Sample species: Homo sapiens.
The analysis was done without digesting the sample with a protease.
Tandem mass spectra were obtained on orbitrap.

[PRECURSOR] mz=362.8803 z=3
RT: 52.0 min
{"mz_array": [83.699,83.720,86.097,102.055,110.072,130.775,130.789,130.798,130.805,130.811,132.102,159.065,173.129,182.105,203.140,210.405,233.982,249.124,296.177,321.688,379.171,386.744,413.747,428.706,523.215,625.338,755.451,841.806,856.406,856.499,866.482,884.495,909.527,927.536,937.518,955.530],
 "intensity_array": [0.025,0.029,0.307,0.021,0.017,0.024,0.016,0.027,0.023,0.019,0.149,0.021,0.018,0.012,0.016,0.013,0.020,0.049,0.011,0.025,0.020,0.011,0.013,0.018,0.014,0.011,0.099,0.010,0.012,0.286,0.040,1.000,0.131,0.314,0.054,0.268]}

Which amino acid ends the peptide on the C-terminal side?
Residue: leucine or isoleucine (L/I).

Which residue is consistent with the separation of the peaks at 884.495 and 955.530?
The match is alanine (A): gap 71.035, residue mass 71.037.

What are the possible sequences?
ERIRSIEAL
Confidence in the match: 0.99

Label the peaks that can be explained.
- 86.10: L/I immonium
- 102.06: a1
- 132.10: y1
- 203.14: y2
- 321.69: b5 2+
- 625.34: b5-NH3
- 755.45: b6
- 856.50: a7
- 866.48: b7-H2O
- 884.50: b7
- 927.54: a8
- 937.52: b8-H2O
- 955.53: b8

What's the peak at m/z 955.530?
m/z 955.530 is labelled b8, which refers to the first 8 residues (ERIRSIEA), charge 1+.

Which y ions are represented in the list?
y1 and y2.

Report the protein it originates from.
Ribosome-binding protein 1 (RRBP1, Q9P2E9), residues 955 to 963.

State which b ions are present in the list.
b5, b6, b7 and b8.